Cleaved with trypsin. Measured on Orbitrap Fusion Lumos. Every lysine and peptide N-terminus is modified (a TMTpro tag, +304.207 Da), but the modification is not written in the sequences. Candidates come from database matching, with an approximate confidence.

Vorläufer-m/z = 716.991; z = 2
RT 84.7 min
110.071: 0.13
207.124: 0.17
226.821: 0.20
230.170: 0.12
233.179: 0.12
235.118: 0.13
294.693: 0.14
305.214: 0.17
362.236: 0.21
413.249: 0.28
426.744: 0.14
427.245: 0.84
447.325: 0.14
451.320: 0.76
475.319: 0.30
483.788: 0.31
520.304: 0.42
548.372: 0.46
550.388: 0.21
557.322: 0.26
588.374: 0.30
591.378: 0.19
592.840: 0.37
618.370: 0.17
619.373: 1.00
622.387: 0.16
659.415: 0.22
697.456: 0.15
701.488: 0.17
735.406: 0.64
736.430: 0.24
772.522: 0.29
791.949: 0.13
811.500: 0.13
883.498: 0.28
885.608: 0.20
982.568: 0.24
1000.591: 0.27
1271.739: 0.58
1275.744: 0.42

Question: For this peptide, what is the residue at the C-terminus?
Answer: Residue: lysine (K).

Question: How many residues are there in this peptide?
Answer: It contains 8 residues.

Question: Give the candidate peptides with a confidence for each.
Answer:
  GLLIALPK, probability 99%

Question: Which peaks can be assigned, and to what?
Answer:
- whole tag, 305.214
- b1+, 362.236
- a2+, 447.325
- y1+, 451.320
- b2+, 475.319
- y2+, 548.372
- b4+, 701.488
- b5+, 772.522
- b6+, 885.608
Apparently also in the isolation window: GLFNFVK, charge 2, m/z 716.94; its peaks: y2+ 550.388, b3+ 622.387, y3+ 697.456, b4+ 736.430, y4+ 811.500, b5+ 883.498, b6+ 982.568